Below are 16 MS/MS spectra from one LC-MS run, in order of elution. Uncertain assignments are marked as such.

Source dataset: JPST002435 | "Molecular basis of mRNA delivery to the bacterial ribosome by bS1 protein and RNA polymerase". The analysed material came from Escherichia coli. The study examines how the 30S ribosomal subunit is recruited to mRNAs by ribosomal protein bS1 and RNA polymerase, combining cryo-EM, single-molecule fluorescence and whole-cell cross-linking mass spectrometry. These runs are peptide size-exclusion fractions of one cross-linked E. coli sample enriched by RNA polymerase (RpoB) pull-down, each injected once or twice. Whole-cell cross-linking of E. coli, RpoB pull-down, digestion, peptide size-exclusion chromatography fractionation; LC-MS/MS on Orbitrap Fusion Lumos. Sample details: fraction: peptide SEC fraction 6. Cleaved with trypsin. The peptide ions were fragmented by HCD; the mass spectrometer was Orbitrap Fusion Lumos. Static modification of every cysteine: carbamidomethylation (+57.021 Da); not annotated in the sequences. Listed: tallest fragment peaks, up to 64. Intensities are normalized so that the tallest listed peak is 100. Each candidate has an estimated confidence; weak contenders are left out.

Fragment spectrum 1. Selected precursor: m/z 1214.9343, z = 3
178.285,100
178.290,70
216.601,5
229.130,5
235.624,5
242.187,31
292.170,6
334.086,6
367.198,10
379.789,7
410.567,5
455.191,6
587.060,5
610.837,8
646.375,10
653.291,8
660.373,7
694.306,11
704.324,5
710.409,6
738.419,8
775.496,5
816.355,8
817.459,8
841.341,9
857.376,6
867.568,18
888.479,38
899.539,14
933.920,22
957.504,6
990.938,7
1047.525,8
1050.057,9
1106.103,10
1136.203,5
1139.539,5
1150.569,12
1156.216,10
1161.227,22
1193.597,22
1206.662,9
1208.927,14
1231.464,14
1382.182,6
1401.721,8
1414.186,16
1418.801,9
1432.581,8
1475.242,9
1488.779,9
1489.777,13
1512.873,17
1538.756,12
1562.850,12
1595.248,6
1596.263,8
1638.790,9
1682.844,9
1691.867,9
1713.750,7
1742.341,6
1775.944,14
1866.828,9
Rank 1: IIAVGHQHHLNVVGWNPGPALSISMGDM(ox)PDDGYK via the M+1 peak (prob. 0.85); alternatively another sequence or form (prob. 0.15)
Ions assigned: y3 (367.198); b11++ (610.837); b12++ (660.373); y6 (694.306); b14++ (738.419); y7 (841.341); b16++ (888.479); y18++ (933.920); y19++ (990.938); b21++ (1106.103); parent-NH3+++ (1208.927); y11 (1231.464); b13 (1418.801); b16 (1775.944); y18 (1866.828)

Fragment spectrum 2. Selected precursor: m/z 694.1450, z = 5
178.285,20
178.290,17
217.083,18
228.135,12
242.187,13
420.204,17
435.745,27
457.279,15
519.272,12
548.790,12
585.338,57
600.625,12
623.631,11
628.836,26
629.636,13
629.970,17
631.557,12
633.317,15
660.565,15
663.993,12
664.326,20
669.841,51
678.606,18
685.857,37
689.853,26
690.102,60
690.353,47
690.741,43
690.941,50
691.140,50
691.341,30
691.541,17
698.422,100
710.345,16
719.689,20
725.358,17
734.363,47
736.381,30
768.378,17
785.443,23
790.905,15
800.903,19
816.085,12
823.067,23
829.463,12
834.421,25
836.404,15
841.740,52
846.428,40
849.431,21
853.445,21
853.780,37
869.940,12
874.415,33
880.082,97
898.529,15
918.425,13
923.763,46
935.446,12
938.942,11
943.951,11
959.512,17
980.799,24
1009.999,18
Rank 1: KTNLAGLMDGYFHHE(me)ASIEGGQHLNVNVMNR (prob. 0.80); alternatively KTNLAGLMD(me)GYFHHEASIEGGQHLNVNVMNR (prob. 0.05); alternatively another sequence or form (prob. 0.15)
Ions assigned for the leading candidate: int NL (228.135); y3 (420.204); b4 (457.279); y4 (519.272); y9++ (548.790); b6 (585.338); b16+++ (600.625); b17+++ (629.636); b17+++ M+1 (629.970); y5 (633.317); y12++ (669.841); parent-NH3^5 (690.741); parent-NH3^5 M+1 (690.941); parent-NH3^5 M+2 (691.140); parent-NH3^5 M+3 (691.341); b7 (698.422); b19+++ (710.345); y13-H2O++ (725.358); y13++ (734.363); y20+++ (768.378); y14++ (790.905); b8 (829.463); y15++ (834.421); y22+++ (841.740); y7 (846.428); y16++ (869.940); y23+++ (880.082); y24+++ (923.763); b17++ (943.951); y8 (959.512); y18++ (1009.999)

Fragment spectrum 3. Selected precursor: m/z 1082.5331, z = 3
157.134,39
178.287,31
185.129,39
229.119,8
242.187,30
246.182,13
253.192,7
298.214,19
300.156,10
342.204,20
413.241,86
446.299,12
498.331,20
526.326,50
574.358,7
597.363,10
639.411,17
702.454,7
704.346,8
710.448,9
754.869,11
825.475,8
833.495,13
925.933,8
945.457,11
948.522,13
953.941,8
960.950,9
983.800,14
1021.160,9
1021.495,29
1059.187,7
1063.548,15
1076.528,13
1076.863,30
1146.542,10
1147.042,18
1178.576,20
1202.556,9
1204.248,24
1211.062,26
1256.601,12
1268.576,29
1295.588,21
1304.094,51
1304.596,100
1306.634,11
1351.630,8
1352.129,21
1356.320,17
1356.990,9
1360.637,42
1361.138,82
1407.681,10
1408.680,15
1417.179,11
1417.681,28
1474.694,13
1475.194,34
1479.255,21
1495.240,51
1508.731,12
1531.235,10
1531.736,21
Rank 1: ALLDILADEKENGPE(me)DTTQDDDMKQSIVK (prob. 0.30); alternatively ALLDILADEKE(me)NGPEDTTQDDDMKQSIVK (prob. 0.30); alternatively ALLDILADEKENGPED(me)TTQDDDMKQSIVK (prob. 0.15); alternatively ALLDILADEK(me)ENGPEDTTQDDDMKQSIVK (prob. 0.05); alternatively another sequence or form (prob. 0.20)
Ions assigned for the leading candidate: a2 (157.134); b2 (185.129); int LD (229.119); y2 (246.182); b3 (298.214); int LAD (300.156); int LLD (342.204); b4 (413.241); y4 (446.299); a5 (498.331); b5 (526.326); y5 (574.358); b6 (639.411); y6 (702.454); y12++ (704.346); b7 (710.448); y13++ (754.869); b8 (825.475); y7 (833.495); y8 (948.522); y17++ (960.950); y27+++ (1021.160); y27+++ M+1 (1021.495); y9 (1063.548); parent-H2O+++ (1076.528); parent-NH3+++ (1076.863); y20++ (1146.542); y20++ M+1 (1147.042); y10 (1178.576); y21-NH3++ (1202.556); y21++ (1211.062); y22++ (1268.576); y23-NH3++ (1295.588); y23++ (1304.094); y23++ M+1 (1304.596); y11 (1306.634); y24-H2O++ (1351.630); y24-NH3++ (1352.129); y24++ (1360.637); y24++ M+1 (1361.138); y12 (1407.681); y12 M+1 (1408.680); y25++ (1417.179); y25++ M+1 (1417.681); y26++ (1474.694); y26++ M+1 (1475.194); y13 (1508.731); y27++ (1531.235); y27++ M+1 (1531.736)

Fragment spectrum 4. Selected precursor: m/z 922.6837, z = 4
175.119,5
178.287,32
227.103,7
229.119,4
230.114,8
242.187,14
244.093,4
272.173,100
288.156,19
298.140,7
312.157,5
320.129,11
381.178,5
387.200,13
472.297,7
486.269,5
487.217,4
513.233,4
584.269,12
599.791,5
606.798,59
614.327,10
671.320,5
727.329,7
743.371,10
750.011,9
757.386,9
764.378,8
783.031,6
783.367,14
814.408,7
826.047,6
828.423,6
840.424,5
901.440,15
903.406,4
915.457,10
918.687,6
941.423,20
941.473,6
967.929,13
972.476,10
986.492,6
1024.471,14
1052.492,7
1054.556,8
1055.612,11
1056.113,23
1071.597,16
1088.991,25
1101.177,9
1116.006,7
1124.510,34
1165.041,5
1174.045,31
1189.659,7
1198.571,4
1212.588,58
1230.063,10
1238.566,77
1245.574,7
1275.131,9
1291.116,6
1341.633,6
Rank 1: TPEGQAPEEIIMDQHEEIEAVEPE(me)ASAEQVDPR (prob. 0.65); alternatively TPEGQAPEEIIMDQHEEIEAVEPEASAE(me)QVDPR (prob. 0.15); alternatively another sequence or form (prob. 0.20)
Ions assigned for the leading candidate: y1 (175.119); int PE (227.103); int VE (229.119); int ASA (230.114); int DQ (244.093); y2 (272.173); int APE (298.140); int PE(me)A (312.157); y3 (387.200); y4 (486.269); b5 (513.233); b6 (584.269); y11++ (606.798); y5 (614.327); y12++ (671.320); y6 (743.371); y7 (814.408); y8 (901.440); b16++ (903.406); b17++ (967.929); y9 (972.476); b18++ (1024.471); b10 (1052.492); b19++ (1088.991); b20-NH3++ (1116.006); b20++ (1124.510); b21-H2O++ (1165.041); b21++ (1174.045); y11 (1212.588); b22-NH3++ (1230.063); b22++ (1238.566); y12 (1341.633)

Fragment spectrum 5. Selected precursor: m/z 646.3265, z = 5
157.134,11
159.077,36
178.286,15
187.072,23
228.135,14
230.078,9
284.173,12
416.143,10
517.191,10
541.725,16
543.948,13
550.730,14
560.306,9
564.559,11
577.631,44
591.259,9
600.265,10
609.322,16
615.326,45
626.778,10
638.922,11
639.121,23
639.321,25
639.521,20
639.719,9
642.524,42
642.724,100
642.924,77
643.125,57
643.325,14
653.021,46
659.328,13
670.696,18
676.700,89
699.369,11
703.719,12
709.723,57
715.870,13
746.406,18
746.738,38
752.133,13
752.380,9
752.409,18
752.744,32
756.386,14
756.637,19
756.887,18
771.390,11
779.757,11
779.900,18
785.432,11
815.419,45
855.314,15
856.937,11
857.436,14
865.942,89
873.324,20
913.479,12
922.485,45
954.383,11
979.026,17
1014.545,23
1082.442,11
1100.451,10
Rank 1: DANDTGSTEVQ(-nh3)VALLTAQINHLQGHFAEHK (prob. 0.35); alternatively another sequence or form (prob. 0.65)
Ions assigned: a2 (159.077); b2 (187.072); int IN (228.135); int ND (230.078); y2 (284.173); b4 (416.143); b5 (517.191); y14+++ (543.948); y15+++ (577.631); y16+++ (615.326); parent-H2O^5 (642.724); parent-H2O^5 M+1 (642.924); parent-H2O^5 M+2 (643.125); parent-H2O^5 M+3 (643.325); y17+++ (653.021); y11++ (659.328); y18+++ (676.700); y19+++ (709.723); y12++ (715.870); y20+++ (746.738); y13-NH3++ (771.390); y21+++ (779.757); y13++ (779.900); y14++ (815.419); y15-H2O++ (856.937); y15-NH3++ (857.436); y15++ (865.942); b9-H2O (873.324); y16-H2O++ (913.479); y16++ (922.485); y17++ (979.026); y18++ (1014.545)

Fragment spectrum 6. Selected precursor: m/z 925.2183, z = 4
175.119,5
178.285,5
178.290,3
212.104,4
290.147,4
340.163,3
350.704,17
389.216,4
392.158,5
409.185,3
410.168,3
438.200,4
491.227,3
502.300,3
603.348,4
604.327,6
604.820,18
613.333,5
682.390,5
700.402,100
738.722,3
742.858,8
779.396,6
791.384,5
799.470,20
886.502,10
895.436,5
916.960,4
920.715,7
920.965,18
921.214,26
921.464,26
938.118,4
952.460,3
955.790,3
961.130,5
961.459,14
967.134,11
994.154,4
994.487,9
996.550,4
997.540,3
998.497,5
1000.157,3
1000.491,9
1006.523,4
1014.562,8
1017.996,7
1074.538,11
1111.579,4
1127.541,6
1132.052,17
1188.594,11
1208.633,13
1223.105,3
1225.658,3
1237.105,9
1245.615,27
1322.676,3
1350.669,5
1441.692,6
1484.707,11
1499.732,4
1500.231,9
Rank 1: GVSFEIEHVEKDNPPQDLIDLNPN(-nh3)QSVPTLVDR (prob. 0.70); alternatively another sequence or form (prob. 0.30)
Ions assigned: y1 (175.119); int NP (212.104); y2 (290.147); y6++ (350.704); y3 (389.216); int PN(-nh3)QS (410.168); int PPQD (438.200); y4 (502.300); y5 (603.348); y11++ (604.820); y6-H2O (682.390); y6 (700.402); b13++ (742.858); b14++ (791.384); y7 (799.470); y8 (886.502); b24+++ (895.436); parent-H2O++++ (920.715); parent-NH3++++ (920.965); parent-NH3++++ M+1 (921.214); parent-NH3++++ M+2 (921.464); b25+++ (938.118); b17++ (961.459); b26+++ (967.134); y9-H2O (996.550); y9-NH3 (997.540); b9 (998.497); b27+++ (1000.157); b27+++ M+1 (1000.491); y9 (1014.562); b18++ (1017.996); b19++ (1074.538); y10 (1111.579); b10 (1127.541); b20++ (1132.052); b21++ (1188.594); y11 (1208.633); b22-NH3++ (1237.105); b22++ (1245.615); y12 (1322.676); b26-NH3++ (1441.692); b13 (1484.707); b27++ (1499.732); b27++ M+1 (1500.231)

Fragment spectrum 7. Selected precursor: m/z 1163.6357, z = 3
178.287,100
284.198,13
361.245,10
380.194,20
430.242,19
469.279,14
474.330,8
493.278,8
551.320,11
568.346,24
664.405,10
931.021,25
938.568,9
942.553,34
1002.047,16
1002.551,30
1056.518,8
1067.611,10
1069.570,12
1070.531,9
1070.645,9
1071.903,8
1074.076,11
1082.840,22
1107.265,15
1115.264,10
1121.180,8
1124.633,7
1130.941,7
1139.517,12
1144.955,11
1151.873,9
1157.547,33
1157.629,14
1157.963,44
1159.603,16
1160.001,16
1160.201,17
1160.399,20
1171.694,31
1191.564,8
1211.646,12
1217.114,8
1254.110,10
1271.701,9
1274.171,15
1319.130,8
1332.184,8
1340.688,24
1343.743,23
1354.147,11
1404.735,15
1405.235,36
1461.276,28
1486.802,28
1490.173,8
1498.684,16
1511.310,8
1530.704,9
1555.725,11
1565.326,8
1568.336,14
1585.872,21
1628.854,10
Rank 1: VAIANVLKEEGFIEDFKVE(me)GDTKPELELTLK (prob. 0.90)
Ions assigned: b3 (284.198); y3 (361.245); b5 (469.279); y4 (474.330); b6-NH3 (551.320); b6 (568.346); b7-NH3 (664.405); y16++ (931.021); b9 (938.568); y8 (942.553); b18++ (1002.047); b18++ M+1 (1002.551); b10 (1067.611); y9 (1070.645); b11 (1124.633); parent-H2O+++ (1157.629); parent-NH3+++ (1157.963); b21++ (1159.603); y10 (1171.694); y21++ (1211.646); b12 (1271.701); b23++ (1274.171); y23-NH3++ (1332.184); y23++ (1340.688); y12 (1343.743); y24++ (1404.735); y24++ M+1 (1405.235); y25++ (1461.276); y13 (1486.802); y14 (1585.872); b15 (1628.854)

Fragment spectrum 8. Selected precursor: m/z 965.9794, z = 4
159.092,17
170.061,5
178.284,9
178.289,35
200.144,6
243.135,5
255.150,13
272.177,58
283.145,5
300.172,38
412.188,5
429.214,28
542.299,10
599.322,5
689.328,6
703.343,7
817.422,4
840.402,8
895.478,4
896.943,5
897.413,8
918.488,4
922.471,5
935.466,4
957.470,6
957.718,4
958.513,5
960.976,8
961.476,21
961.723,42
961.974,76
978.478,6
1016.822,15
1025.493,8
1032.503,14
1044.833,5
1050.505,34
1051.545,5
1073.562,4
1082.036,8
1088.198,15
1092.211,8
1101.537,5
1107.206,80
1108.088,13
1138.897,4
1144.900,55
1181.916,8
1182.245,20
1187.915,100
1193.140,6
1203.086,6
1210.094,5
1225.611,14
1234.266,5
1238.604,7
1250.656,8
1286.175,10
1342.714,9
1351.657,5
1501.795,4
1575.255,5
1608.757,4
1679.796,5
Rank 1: WLELGLTDEE(me)KQNQLEQLAEQYDE(me)LKHEFEK (prob. 0.25); alternatively WLELGLTDE(me)EKQNQLEQLAEQYDE(me)LKHEFEK (prob. 0.25); alternatively WLELGLTD(me)EEKQNQLEQLAEQYDE(me)LKHEFEK (prob. 0.10); alternatively WLELGLTDEEKQNQLE(me)QLAEQYDE(me)LKHEFEK (prob. 0.10); alternatively another sequence or form (prob. 0.30)
Ions assigned for the leading candidate: immonium W (159.092); int LE (243.135); a2 (272.177); b2 (300.172); b3 (429.214); b4 (542.299); b5 (599.322); y5 (689.328); y6 (817.422); y13++ (840.402); y14++ (896.943); y22+++ (935.466); y15++ (960.976); parent-H2O++++ (961.476); parent-NH3++++ (961.723); b16-H2O++ (961.974); y23+++ (978.478); y24+++ (1016.822); y16++ (1025.493); y25+++ (1050.505); y8 (1073.562); y17++ (1082.036); y26+++ (1088.198); y27+++ (1107.206); y28+++ (1144.900); y29+++ (1187.915); y19++ (1203.086); y30+++ (1225.611); y10 (1351.657); y25++ (1575.255); y12 (1608.757); y13 (1679.796)

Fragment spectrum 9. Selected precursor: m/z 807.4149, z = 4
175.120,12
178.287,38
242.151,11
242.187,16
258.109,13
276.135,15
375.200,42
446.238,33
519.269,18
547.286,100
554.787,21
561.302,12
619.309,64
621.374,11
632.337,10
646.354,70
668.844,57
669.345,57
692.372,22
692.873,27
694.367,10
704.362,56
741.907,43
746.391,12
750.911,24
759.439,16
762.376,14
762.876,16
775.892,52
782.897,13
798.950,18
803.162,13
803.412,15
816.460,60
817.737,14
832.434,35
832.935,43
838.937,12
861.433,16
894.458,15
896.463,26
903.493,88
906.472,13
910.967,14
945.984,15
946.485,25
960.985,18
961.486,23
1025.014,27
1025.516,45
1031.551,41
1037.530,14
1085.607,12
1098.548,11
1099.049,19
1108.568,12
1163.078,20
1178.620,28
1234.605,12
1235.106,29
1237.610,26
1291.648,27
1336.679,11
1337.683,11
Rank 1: KHEIISEAEAEVAE(me)IQEQFQSGLVTAGE(me)R (prob. 0.90)
Ions assigned: y1 (175.120); int IQ (242.151); int QE (258.109); int QF (276.135); y3 (375.200); y4 (446.238); b9++ (519.269); y5 (547.286); b10++ (554.787); b11++ (619.309); b5 (621.374); y6 (646.354); b12++ (668.844); b12++ M+1 (669.345); b13++ (704.362); y7 (759.439); b14++ (775.892); parent-NH3++++ (803.162); parent-NH3++++ M+1 (803.412); y8 (816.460); b15++ (832.434); b15++ M+1 (832.935); y15++ (838.937); b16++ (896.463); y9 (903.493); y17++ (945.984); y17++ M+1 (946.485); b17++ (960.985); b17++ M+1 (961.486); b18++ (1025.014); b18++ M+1 (1025.516); y10 (1031.551); b9 (1037.530); b19++ (1098.548); b19++ M+1 (1099.049); b10 (1108.568); y11 (1178.620); b22++ (1234.605); b22++ M+1 (1235.106); b11 (1237.610); b12 (1336.679); b12 M+1 (1337.683)

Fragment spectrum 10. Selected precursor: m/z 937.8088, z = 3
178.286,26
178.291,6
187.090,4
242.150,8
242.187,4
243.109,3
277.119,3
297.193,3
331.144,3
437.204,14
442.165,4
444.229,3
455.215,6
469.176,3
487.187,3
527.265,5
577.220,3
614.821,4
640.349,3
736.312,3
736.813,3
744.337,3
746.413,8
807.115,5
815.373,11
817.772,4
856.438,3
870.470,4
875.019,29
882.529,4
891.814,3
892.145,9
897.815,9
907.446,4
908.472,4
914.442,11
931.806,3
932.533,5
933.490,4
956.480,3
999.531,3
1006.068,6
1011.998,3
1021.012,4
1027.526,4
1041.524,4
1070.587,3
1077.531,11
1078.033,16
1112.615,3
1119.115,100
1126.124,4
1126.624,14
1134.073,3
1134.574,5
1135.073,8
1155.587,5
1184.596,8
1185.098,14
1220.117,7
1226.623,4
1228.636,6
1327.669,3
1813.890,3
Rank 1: LGAMATINQVIDQETAQLVAEE(me)MGHK (prob. 0.40); alternatively LGAMATINQVIDQETAQLVAE(me)EMGHK (prob. 0.40); alternatively another sequence or form (prob. 0.20)
Ions assigned for the leading candidate: b3 (242.150); int GAMA (331.144); b5 (444.229); b6-H2O (527.265); b7-H2O (640.349); y6 (744.337); y7 (815.373); y8 (914.442); parent-H2O+++ (931.806); y17++ (956.480); b10 (999.531); y18-NH3++ (1011.998); y9 (1027.526); y19++ (1077.531); y19++ M+1 (1078.033); b11 (1112.615); y20++ (1134.073); y20++ M+1 (1134.574); y20++ M+2 (1135.073); y10 (1155.587); y21++ (1184.596); y21++ M+1 (1185.098); y22++ (1220.117); y11 (1226.623); y12 (1327.669)

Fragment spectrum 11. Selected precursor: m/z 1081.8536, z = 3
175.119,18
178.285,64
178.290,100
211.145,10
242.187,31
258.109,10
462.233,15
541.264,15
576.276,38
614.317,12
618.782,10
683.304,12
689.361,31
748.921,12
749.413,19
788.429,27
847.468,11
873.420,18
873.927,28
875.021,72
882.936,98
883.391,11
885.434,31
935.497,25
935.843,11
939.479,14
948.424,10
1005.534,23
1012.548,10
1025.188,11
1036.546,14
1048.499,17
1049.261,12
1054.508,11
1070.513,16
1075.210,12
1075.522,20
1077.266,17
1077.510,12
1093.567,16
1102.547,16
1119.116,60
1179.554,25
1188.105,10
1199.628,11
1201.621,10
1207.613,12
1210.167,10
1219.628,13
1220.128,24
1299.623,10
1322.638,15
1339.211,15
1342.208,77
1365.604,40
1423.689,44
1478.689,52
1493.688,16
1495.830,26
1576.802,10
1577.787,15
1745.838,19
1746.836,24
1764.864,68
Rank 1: DIKEQE(me)VYM(ox)GE(me)IPLMTDNGTFVINGTER (prob. 0.70); alternatively another sequence or form (prob. 0.30)
Ions assigned: y1 (175.119); y4 (462.233); y5 (576.276); b5 (614.317); y6 (689.361); y7 (788.429); y16-H2O++ (873.927); y16++ (882.936); y8 (935.497); y17++ (939.479); y9 (1036.546); y10 (1093.567); b9-CH4SO (1102.547); y11 (1207.613); y12 (1322.638); y13 (1423.689); y16 (1764.864)

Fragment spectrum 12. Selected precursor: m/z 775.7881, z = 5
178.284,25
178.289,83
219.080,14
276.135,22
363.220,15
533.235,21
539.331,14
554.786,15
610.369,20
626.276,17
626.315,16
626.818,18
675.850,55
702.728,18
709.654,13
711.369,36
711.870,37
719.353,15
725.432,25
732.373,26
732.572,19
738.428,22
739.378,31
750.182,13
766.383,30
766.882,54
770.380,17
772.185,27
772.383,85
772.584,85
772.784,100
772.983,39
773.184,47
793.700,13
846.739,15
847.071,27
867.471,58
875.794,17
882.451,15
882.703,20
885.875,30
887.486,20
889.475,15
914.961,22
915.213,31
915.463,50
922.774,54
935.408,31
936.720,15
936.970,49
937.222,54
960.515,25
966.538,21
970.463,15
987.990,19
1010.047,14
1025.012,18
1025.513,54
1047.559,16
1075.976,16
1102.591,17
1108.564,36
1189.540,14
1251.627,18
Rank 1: none found

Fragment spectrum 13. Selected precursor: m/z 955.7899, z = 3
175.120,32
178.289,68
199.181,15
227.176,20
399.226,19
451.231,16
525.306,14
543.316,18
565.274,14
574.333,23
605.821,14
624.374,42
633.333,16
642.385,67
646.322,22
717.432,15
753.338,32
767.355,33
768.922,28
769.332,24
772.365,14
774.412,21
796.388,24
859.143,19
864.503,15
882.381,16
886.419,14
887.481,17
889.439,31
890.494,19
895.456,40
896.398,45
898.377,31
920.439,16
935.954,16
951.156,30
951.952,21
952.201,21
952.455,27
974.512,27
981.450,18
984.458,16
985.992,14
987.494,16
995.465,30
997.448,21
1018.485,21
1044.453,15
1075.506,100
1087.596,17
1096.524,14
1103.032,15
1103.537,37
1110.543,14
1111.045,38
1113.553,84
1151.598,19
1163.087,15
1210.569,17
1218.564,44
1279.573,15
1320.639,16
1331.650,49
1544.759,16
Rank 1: no confident match

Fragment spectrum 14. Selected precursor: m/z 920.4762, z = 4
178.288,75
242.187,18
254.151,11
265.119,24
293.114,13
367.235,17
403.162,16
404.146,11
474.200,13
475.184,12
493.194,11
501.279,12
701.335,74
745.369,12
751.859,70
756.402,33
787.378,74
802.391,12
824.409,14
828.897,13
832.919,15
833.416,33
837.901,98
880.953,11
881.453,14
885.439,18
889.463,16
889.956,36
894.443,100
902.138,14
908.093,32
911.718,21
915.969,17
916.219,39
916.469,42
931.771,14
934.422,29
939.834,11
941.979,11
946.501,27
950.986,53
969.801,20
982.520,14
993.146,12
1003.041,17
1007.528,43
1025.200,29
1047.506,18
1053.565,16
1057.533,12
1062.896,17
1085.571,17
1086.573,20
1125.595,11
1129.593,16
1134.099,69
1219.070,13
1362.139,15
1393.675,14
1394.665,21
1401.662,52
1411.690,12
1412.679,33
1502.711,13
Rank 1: EYQAIEQLAEHVPGVLLLTATPEQLGMESHFAR via the M+1 peak (prob. 0.85); alternatively another sequence or form (prob. 0.15)
Ions assigned: int VPG (254.151); a2 (265.119); b2 (293.114); int PGVL (367.235); b3-H2O (403.162); b3-NH3 (404.146); b4-H2O (474.200); b4-NH3 (475.184); y12++ (701.335); y13++ (751.859); y21+++ (756.402); y14++ (787.378); b15-NH3++ (824.409); y15-H2O++ (828.897); b15++ (832.919); b15++ M+1 (833.416); y15++ (837.901); b16-NH3++ (880.953); b16-NH3++ M+1 (881.453); y16-H2O++ (885.439); b16++ (889.463); b16++ M+1 (889.956); y16++ (894.443); parent-NH3++++ (915.969); parent-NH3++++ M+1 (916.219); parent-NH3++++ M+2 (916.469); y8 (934.422); y17-H2O++ (941.979); y17++ (950.986); y18++ (1007.528); y28+++ (1025.200); y9 (1047.506); y29+++ (1062.896); y20++ (1085.571); y30+++ (1086.573); y21-NH3++ (1125.595); y21++ (1134.099); b12-H2O (1393.675); b12-NH3 (1394.665); y12 (1401.662); b12 (1411.690); y13 (1502.711)

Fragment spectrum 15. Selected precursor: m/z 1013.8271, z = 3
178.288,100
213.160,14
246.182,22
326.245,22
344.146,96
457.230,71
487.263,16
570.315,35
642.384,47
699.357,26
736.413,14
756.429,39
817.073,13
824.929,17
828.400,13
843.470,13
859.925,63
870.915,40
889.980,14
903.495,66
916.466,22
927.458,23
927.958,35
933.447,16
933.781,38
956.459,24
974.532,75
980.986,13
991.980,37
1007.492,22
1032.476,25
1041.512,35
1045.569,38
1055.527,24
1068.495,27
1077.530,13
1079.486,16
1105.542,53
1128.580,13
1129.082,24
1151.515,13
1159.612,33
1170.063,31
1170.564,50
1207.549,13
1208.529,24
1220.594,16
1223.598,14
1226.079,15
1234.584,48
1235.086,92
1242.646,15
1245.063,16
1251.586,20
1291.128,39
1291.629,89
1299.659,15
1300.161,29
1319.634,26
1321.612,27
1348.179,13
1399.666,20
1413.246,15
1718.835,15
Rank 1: no reliable match

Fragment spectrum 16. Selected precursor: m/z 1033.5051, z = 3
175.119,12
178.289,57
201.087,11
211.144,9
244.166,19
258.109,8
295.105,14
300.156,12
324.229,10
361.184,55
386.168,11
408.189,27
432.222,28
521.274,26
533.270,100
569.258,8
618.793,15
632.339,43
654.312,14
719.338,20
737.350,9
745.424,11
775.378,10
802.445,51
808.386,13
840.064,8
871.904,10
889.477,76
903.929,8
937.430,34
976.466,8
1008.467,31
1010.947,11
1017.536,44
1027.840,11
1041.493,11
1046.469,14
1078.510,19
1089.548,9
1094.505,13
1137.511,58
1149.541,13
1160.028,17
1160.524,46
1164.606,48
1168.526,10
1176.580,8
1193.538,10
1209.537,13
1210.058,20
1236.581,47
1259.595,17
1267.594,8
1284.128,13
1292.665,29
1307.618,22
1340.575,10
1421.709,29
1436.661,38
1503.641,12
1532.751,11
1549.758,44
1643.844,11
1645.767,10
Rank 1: (fo)-HEIISEAEAEVAEIQEQFQSGLVTAGER (prob. 0.25); alternatively another sequence or form (prob. 0.75)
Ions assigned: y1 (175.119); int EA (201.087); int QE (258.109); b2 (295.105); int AEV (300.156); y3 (361.184); int QEQ (386.168); b3 (408.189); y4 (432.222); b4 (521.274); y5 (533.270); b10++ (569.258); b11++ (618.793); y6 (632.339); b12++ (654.312); b6-H2O (719.338); b6 (737.350); y7 (745.424); b14++ (775.378); y8 (802.445); b7 (808.386); y9 (889.477); b16++ (903.929); b8 (937.430); b9 (1008.467); y10 (1017.536); parent-NH3+++ (1027.840); b18++ (1041.493); b10 (1137.511); y11 (1164.606); b11 (1236.581); y12 (1292.665); b12 (1307.618); y13 (1421.709); b13 (1436.661); y14-NH3 (1532.751); parent++ (1549.758)